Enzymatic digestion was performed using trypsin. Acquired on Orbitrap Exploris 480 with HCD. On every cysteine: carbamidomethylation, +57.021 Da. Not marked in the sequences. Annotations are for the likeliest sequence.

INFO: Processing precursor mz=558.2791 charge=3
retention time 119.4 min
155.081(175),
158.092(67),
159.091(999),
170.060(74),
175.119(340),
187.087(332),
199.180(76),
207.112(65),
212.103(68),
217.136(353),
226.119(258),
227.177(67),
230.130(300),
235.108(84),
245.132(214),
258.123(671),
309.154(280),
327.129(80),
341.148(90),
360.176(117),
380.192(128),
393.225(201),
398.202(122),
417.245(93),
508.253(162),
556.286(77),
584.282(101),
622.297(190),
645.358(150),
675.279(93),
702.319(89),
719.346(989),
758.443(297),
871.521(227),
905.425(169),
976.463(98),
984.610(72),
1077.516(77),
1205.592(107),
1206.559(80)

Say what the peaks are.
175.119 -> y1 +R | 393.225 -> y3 +FA | 508.253 -> y4 +D | 622.297 -> y5 +N | 719.346 -> y6 +P | 360.176 -> y6²⁺ | 905.425 -> y7 +W | 976.463 -> y8 +A | 1077.516 -> y9 +T | 258.123 -> b2 +AW | 158.092 -> y1-NH3 | 702.319 -> y6-NH3 | 230.130 -> a2 | 155.081 -> internal-PG | 212.103 -> internal-PN | 226.119 -> internal-PGA | 327.129 -> internal-PND | 398.202 -> internal-PGATA | 584.282 -> internal-PGATAW | 159.091 -> imm W

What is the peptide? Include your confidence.
AWLPGATAWPNDFAR (secure, 99%)

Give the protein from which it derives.
Thiamine monophosphate synthase (thiE, Q1LS24), residues 132 to 146.